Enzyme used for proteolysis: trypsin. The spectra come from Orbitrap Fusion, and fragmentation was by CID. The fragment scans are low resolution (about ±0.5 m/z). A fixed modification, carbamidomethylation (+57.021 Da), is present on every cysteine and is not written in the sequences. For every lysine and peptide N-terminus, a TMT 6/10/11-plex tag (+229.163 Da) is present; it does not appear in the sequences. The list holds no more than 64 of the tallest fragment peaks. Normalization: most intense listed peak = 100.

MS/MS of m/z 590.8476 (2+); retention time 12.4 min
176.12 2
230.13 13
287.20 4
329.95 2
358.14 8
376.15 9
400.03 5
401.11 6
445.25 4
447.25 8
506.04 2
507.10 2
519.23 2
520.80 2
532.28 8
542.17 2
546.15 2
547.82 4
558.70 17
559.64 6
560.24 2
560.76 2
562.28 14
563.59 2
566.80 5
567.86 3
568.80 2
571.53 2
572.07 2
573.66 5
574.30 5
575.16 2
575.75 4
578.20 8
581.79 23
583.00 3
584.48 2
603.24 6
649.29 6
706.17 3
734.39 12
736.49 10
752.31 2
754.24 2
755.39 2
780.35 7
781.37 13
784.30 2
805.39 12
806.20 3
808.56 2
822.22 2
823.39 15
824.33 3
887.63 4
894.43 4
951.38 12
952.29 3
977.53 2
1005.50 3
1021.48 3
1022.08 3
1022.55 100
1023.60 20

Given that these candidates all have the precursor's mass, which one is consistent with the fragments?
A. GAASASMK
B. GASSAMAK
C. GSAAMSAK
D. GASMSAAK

Answer: B
Count the b and y ions that match: 8 for A, 14 for B, 8 for C and 10 for D.

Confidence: confident
Ions assigned:
376.15	y1
447.25	y2
578.20	y3
649.29	y4
736.49	y5
823.39	y6
894.43	y7
287.20	b1
358.14	b2
445.25	b3
532.28	b4
603.24	b5
734.39	b6
805.39	b7
581.79	precursor-H2O(2+)
806.20	b7 isotope
824.33	y6 isotope